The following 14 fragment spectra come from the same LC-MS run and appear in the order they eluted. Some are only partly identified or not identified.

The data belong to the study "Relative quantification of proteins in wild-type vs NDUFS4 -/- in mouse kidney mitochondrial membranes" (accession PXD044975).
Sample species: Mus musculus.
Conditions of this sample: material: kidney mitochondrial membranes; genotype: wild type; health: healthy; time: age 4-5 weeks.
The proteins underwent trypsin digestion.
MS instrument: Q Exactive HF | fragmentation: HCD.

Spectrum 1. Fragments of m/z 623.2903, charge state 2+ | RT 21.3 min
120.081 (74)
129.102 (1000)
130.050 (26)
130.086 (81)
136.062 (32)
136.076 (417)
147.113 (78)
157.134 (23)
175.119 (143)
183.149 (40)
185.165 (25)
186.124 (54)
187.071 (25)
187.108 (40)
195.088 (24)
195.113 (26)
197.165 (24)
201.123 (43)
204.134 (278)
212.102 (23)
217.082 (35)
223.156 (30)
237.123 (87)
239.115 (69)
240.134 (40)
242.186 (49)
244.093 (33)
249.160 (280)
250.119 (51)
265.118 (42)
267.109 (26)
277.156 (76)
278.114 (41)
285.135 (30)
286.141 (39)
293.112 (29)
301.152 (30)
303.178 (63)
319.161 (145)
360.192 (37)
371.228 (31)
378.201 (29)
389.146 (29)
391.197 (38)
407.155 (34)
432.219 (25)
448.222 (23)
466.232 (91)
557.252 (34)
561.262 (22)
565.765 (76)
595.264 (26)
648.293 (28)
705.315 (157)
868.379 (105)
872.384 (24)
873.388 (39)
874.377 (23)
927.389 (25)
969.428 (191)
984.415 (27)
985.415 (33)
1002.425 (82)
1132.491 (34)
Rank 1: IYTYGSEEQR 0.99
Peaks accounted for: 136.076 = immonium Y, 175.119 = y1, 249.160 = a2, 277.156 = b2, 303.178 = y2, 360.192 = b3-18, 378.201 = b3, 432.219 = y3, 561.262 = y4, 648.293 = y5, 705.315 = y6, 868.379 = y7, 969.428 = y8, 1132.491 = y9

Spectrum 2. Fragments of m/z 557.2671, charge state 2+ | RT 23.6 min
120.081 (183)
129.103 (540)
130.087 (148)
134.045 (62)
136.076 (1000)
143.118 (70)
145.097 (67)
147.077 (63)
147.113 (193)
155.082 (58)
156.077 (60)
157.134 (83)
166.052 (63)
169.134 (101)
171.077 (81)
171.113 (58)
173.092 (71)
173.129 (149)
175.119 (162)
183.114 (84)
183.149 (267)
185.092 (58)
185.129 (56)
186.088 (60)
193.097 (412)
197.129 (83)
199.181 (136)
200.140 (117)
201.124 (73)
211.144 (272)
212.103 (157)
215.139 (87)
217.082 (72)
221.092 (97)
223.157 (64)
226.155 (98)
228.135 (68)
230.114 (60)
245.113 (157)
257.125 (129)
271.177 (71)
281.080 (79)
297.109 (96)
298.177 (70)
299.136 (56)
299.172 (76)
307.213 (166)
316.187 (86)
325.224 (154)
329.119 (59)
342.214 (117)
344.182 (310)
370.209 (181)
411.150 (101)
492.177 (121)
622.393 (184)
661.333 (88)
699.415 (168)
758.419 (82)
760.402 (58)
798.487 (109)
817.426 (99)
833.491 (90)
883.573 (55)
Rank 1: KGM[Oxidation]NTLVGYD 0.55; alternatively something unlisted 0.45
Peaks accounted for: 134.045 = y1, 136.076 = immonium Y, 297.109 = y2, 661.333 = b6, 760.402 = b7, 817.426 = b8

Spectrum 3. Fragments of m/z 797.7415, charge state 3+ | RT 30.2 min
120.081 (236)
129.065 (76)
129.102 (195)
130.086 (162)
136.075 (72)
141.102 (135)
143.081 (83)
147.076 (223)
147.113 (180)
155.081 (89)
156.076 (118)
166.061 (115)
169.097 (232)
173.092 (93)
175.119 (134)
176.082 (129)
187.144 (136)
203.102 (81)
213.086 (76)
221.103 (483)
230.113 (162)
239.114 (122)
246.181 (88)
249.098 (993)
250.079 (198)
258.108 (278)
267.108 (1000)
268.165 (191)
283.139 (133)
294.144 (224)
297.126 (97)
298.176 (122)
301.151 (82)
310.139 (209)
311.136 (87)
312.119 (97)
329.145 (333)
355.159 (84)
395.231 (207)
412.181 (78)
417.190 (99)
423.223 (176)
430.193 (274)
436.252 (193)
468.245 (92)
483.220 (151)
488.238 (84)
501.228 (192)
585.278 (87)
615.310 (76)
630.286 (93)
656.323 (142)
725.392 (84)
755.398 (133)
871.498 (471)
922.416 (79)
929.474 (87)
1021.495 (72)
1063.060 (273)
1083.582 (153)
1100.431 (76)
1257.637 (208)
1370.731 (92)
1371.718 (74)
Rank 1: EHPAVSETAVISSPDPSRGEVVK 0.90
Peaks accounted for: 129.102 = y1-18, 130.086 = y1-17, 147.113 = y1, 239.114 = a2, 246.181 = y2, 249.098 = b2-18, 267.108 = b2, 268.165 = int(PAV), 310.139 = int(PDP), 417.190 = b4-18, 436.252 = y8^2, 871.498 = y8, 922.416 = b9, 929.474 = y18^2, 1021.495 = b10, 1063.060 = y21^2, 1083.582 = y10, 1257.637 = y12, 1370.731 = y13

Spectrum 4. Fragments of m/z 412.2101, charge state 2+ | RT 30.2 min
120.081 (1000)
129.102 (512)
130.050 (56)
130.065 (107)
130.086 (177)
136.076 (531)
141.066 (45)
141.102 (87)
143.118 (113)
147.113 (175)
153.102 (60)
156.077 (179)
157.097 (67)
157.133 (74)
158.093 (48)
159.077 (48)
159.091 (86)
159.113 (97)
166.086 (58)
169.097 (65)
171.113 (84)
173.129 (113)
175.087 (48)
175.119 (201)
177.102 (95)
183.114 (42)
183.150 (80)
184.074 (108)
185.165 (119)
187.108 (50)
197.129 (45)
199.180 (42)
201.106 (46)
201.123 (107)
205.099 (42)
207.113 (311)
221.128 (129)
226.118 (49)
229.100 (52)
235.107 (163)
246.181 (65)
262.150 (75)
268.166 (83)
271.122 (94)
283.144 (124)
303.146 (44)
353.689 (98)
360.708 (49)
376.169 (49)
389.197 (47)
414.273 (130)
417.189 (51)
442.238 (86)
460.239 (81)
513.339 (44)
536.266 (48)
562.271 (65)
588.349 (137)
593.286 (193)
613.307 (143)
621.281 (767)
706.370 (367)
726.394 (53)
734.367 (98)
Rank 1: MREFGIA 0.90
Peaks accounted for: 120.081 = immonium F, 271.122 = b2-17, 389.197 = a3, 417.189 = b3, 536.266 = y5, 593.286 = a5, 621.281 = b5, 706.370 = a6, 734.367 = b6

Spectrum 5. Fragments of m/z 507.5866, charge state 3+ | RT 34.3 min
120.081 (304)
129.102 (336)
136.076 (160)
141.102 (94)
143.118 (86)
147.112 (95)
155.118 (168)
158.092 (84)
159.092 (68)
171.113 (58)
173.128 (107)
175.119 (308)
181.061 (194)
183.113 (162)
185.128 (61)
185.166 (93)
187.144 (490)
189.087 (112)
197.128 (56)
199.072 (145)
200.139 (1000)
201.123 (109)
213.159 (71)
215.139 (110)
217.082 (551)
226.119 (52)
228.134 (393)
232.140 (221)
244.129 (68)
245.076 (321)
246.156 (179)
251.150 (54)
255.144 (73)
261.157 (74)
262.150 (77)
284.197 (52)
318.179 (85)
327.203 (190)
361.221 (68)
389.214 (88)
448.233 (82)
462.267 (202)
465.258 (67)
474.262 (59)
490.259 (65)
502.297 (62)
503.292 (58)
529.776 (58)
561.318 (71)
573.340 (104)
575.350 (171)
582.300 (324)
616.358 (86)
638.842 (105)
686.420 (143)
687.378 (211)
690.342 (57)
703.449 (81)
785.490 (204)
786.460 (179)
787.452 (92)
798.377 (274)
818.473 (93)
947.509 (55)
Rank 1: DELSEEDKLTVSR 0.99
Peaks accounted for: 158.092 = y1-17, 175.119 = y1, 217.082 = a2, 245.076 = b2, 262.150 = y2, 361.221 = y3, 462.267 = y4, 465.258 = y8-18^2, 474.262 = y8^2, 529.776 = y9-18^2, 575.350 = y5, 582.300 = y10^2, 638.842 = y11^2, 686.420 = y6-17, 703.449 = y6, 818.473 = y7, 947.509 = y8

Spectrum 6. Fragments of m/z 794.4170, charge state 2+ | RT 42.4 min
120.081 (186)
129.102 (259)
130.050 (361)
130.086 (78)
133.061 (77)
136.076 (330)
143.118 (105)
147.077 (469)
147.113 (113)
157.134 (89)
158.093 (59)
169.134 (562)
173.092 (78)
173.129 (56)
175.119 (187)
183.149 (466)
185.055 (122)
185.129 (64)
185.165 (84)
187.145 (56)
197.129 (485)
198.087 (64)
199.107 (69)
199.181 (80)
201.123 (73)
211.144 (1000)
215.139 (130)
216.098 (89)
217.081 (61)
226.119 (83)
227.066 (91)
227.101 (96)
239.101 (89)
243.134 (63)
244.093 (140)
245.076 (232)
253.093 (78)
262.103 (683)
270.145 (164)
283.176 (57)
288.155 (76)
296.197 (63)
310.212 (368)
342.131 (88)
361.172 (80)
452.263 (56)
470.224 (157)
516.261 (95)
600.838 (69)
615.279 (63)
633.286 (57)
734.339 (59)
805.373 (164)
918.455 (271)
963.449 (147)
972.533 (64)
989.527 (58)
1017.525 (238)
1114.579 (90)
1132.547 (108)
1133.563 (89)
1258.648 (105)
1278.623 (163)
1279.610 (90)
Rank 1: IPVPEDKYTALVDQ 0.85; alternatively something unlisted 0.15
Peaks accounted for: 130.050 = y1-17, 136.076 = immonium Y, 147.077 = y1, 157.134 = int(AL-28), 169.134 = int(PV-28), 173.092 = int(TA), 183.149 = a2, 185.129 = int(AL), 197.129 = int(PV), 199.107 = int(PE-28), 211.144 = b2, 227.101 = int(PE), 244.093 = y2-18, 245.076 = y2-17, 262.103 = y2, 310.212 = b3, 342.131 = int(PED), 361.172 = y3, 470.224 = int(PEDK), 633.286 = int(PEDKY), 734.339 = int(PEDKYT), 1114.579 = b10, 1278.623 = y11

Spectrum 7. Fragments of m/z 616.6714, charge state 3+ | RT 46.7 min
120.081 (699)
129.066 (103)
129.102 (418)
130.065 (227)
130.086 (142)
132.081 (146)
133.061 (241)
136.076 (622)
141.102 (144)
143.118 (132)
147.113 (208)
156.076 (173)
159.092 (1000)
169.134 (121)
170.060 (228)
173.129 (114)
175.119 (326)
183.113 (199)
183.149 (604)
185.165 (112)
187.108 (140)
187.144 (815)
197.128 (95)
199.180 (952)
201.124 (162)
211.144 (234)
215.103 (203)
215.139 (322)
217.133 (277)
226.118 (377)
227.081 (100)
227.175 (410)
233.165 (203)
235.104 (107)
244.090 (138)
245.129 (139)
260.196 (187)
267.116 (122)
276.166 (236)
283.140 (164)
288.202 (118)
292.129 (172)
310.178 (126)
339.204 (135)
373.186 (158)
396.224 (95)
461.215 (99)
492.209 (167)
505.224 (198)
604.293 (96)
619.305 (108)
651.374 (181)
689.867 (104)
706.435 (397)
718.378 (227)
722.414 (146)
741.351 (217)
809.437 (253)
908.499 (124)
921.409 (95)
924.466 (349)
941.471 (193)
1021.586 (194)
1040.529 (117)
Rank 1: ILWGPQLVTVHVKDEN 0.99
Peaks accounted for: 133.061 = y1, 159.092 = immonium W, 199.180 = a2, 227.175 = b2, 244.090 = y2-18, 283.140 = int(GPQ), 339.204 = int(PQL), 396.224 = int(GPQL), 505.224 = y4, 604.293 = y5, 689.867 = y12^2, 718.378 = y13^2, 741.351 = y6, 941.471 = y8, 1040.529 = y9

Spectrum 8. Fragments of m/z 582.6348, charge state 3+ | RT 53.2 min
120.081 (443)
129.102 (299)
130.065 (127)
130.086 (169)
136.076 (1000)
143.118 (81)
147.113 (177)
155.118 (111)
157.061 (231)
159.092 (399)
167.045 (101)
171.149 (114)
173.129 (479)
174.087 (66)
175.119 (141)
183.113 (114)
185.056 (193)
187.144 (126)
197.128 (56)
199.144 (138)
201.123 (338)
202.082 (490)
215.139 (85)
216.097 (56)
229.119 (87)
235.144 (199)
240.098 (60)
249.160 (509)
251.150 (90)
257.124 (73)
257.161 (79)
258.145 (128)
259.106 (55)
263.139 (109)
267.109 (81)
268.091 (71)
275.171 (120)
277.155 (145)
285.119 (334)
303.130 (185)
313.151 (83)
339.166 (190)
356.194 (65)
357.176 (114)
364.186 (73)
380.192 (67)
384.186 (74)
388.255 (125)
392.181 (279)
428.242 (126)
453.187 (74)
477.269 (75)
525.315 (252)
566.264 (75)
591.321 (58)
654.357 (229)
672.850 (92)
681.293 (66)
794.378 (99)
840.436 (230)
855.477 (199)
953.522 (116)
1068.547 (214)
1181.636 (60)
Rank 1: SNTVYLDLWEHLQK 0.99
Peaks accounted for: 129.102 = y1-18, 130.086 = y1-17, 136.076 = immonium Y, 147.113 = y1, 159.092 = immonium W, 173.129 = int(TV-28), 174.087 = a2, 183.113 = int(TV-18), 185.056 = b2-17, 201.123 = int(TV), 202.082 = b2, 216.097 = int(NT), 229.119 = int(LD), 235.144 = int(VY-28), 249.160 = int(YL-28), 251.150 = int(HL), 257.161 = y2-18, 258.145 = y2-17, 263.139 = int(VY), 267.109 = int(EH), 275.171 = y2, 277.155 = int(YL), 285.119 = b3-18, 303.130 = b3, 364.186 = int(TVY), 380.192 = int(EHL), 384.186 = b4-18, 388.255 = y3, 392.181 = int(YLD), 453.187 = int(WEH), 477.269 = y7^2, 525.315 = y4, 591.321 = y9^2, 654.357 = y5, 672.850 = y10^2, 840.436 = y6, 953.522 = y7, 1068.547 = y8, 1181.636 = y9

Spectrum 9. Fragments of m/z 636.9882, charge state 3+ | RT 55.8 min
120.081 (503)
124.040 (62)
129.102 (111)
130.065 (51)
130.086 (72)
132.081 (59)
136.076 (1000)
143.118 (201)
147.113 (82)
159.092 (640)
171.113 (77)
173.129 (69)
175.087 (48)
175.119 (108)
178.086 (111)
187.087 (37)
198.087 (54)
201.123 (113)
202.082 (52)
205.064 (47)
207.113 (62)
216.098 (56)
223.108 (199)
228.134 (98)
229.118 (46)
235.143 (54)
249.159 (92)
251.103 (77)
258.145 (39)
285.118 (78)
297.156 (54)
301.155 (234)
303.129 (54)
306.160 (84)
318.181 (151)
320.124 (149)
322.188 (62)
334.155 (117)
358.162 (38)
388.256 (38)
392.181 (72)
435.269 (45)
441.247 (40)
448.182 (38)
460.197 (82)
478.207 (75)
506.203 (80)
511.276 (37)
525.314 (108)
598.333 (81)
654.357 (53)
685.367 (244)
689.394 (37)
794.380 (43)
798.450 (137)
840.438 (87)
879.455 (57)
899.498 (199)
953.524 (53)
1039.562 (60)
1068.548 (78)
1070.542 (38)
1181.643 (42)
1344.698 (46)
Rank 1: YSNTVYLDLWEHLQK 0.99
Peaks accounted for: 129.102 = y1-18, 130.086 = y1-17, 136.076 = immonium Y, 147.113 = y1, 159.092 = immonium W, 223.108 = a2, 251.103 = b2, 258.145 = y2-17, 285.118 = int(SNT-18), 303.129 = int(SNT), 388.256 = y3, 392.181 = int(YLD), 448.182 = b4-18, 525.314 = y4, 654.357 = y5, 840.438 = y6, 953.524 = y7, 1068.548 = y8, 1344.698 = y10

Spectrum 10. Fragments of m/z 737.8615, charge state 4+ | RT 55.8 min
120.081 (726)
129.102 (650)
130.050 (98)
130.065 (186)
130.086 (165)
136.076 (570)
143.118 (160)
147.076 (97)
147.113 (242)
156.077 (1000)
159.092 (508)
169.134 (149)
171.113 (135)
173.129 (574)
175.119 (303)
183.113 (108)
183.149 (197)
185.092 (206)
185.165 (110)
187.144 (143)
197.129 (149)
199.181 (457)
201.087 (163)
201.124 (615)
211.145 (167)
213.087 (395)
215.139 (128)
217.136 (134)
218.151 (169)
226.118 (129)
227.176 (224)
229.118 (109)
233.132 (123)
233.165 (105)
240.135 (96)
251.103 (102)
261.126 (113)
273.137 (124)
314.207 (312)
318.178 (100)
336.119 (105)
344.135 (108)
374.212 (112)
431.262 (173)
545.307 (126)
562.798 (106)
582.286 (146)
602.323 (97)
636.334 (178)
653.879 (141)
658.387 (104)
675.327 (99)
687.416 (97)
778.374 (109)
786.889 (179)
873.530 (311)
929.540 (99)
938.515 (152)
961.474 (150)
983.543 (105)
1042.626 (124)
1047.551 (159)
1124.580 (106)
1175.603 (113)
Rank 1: NPQTHLKDPDMVWDFWSLRPESLH 0.90
Peaks accounted for: 120.081 = immonium F, 156.077 = y1, 159.092 = immonium W, 562.798 = y9^2, 582.286 = y5, 636.334 = y10^2, 778.374 = y12-17^2, 786.889 = y12^2, 938.515 = y8, 1124.580 = y9

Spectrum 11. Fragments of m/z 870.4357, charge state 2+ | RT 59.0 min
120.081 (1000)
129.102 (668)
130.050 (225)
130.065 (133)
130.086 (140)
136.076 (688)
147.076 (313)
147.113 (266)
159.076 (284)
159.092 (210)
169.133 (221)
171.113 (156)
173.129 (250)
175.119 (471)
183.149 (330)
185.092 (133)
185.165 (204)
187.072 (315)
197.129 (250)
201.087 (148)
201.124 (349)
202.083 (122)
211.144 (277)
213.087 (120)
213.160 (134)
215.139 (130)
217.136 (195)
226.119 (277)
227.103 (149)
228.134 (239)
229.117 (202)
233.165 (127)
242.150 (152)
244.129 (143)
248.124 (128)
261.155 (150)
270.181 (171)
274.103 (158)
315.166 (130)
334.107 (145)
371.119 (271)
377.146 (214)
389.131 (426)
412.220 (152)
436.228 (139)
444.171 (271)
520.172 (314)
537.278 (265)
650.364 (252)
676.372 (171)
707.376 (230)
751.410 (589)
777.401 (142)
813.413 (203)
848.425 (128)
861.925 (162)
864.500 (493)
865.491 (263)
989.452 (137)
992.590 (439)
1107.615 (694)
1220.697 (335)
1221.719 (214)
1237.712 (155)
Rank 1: N[Deamidated]ASDMIDKLTLTFNR 0.95
Peaks accounted for: 120.081 = immonium F, 159.076 = a2, 175.119 = y1, 187.072 = b2, 197.129 = int(LT-18), 201.124 = int(ID-28), 215.139 = int(LT), 229.117 = int(ID), 244.129 = int(DK), 274.103 = b3, 334.107 = int(SDM), 371.119 = b4-18, 389.131 = b4, 436.228 = y3, 520.172 = b5, 537.278 = y4, 650.364 = y5, 676.372 = y11^2, 751.410 = y6, 777.401 = y13^2, 861.925 = precursor-17^2, 864.500 = y7, 989.452 = b9, 992.590 = y8, 1107.615 = y9, 1220.697 = y10

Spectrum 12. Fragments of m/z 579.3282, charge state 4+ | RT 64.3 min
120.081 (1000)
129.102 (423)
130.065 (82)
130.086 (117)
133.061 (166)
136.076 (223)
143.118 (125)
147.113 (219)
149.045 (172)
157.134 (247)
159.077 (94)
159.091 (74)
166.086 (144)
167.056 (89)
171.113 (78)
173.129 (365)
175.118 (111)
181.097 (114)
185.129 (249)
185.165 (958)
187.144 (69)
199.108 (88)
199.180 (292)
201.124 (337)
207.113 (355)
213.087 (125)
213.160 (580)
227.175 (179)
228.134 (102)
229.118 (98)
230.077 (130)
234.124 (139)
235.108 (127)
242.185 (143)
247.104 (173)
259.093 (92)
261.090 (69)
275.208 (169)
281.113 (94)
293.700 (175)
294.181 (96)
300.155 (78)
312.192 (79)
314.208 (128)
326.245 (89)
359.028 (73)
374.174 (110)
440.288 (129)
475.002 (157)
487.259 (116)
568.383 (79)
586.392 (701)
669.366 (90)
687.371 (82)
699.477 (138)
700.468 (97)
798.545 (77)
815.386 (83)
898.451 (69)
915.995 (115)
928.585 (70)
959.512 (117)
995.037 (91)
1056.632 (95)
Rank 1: VLLASPDLQEAVEEVLPTLKK with a sodium ion in place of a proton (+21.982 Da) (unlocalised) 0.90
Peaks accounted for: 129.102 = y1-18, 130.086 = y1-17, 147.113 = y1, 185.165 = a2, 213.160 = b2, 275.208 = y2, 293.700 = y5^2, 294.181 = int(LPT-18), 300.155 = int(EAV), 312.192 = int(LPT), 326.245 = b3, 440.288 = int(PTLK), 568.383 = y5-18, 586.392 = y5, 699.477 = y6, 798.545 = y7, 915.995 = y16^2, 959.512 = b9, 995.037 = y18^2, 1056.632 = y9

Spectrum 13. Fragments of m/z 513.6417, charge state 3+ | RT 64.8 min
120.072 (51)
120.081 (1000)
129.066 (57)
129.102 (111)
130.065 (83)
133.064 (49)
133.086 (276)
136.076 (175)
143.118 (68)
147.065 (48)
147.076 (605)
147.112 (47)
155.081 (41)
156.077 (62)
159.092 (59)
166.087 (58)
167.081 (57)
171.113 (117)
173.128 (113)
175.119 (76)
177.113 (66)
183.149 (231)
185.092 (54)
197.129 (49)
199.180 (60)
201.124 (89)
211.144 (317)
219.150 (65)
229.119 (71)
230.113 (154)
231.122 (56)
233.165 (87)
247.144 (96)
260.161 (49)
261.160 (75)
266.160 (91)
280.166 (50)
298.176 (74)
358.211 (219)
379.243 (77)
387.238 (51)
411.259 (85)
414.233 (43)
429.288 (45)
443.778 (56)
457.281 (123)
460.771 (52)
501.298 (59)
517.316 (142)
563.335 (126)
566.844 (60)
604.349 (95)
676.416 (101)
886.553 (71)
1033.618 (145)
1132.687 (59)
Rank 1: KHPSLIPLFVFIGA 0.99
Peaks accounted for: 120.081 = immonium F, 129.066 = y2-18, 147.076 = y2, 260.161 = y3, 266.160 = b2, 280.166 = int(PSL-18), 298.176 = int(PSL), 358.211 = int(PLF), 387.238 = b7^2, 411.259 = int(PSLI), 443.778 = b8^2, 457.281 = int(PLFV), 517.316 = b9^2, 563.335 = b5, 566.844 = b10^2, 604.349 = int(PLFVF), 676.416 = b6, 886.553 = b8, 1033.618 = b9, 1132.687 = b10

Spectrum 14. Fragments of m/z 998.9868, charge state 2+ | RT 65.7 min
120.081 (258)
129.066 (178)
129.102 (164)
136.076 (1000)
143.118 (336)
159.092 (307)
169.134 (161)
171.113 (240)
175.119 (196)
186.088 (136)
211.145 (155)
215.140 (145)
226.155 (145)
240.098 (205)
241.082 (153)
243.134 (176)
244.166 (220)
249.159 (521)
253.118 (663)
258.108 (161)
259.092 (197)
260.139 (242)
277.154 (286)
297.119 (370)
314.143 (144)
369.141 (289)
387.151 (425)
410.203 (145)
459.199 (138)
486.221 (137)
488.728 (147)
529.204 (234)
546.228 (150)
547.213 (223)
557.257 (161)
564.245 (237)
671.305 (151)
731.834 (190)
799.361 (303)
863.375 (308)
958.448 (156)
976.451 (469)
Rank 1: QGQYSPMAIEEQVAVIYA 0.90
Peaks accounted for: 136.076 = immonium Y, 186.088 = b2, 253.118 = y2, 297.119 = b3-17, 314.143 = b3, 369.141 = int(EEQ-18), 387.151 = int(EEQ), 459.199 = b4-18, 486.221 = int(EEQV), 546.228 = b5-18, 547.213 = b5-17, 564.245 = b5, 671.305 = int(PMAIEE), 863.375 = b8, 958.448 = b9-18, 976.451 = b9